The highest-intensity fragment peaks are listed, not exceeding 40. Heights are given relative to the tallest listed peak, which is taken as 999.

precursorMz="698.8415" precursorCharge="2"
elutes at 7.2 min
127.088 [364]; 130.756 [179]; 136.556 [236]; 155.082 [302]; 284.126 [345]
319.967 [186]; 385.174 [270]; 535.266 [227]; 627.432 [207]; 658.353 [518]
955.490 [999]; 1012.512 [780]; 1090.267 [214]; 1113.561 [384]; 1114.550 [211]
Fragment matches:
y8: 658.353
y11 +PAE: 955.490
y12 +G: 1012.512
y13 +T: 1113.561
b2 +GP: 155.082
b3 +E: 284.126
b4 +T: 385.174
a2: 127.088
Possible peptides: {"GPETGPAEGPAAGSAK": "good"}
Modified residues: none; Calculated mass: 1395.6630 Da; Mass error: +3.9 ppm; Source protein: Copper-exporting P-type ATPase (DEACI_1058, A0A8S0Y287); Protein positions: 113-128; Taxon: Acididesulfobacillus acetoxydans

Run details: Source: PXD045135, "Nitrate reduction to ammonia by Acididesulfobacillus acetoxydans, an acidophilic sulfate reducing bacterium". Sample organism: Acididesulfobacillus acetoxydans. Sample details: strain: DSM 29876; material: cells; medium: anoxic basal medium with glycerol and yeast extract; time: mid-exponential phase; treatment: nitrate as electron acceptor (20 mM nitrate). Enzyme used for proteolysis: trypsin. Instrument: Orbitrap Exploris 480 (fragmentation by HCD).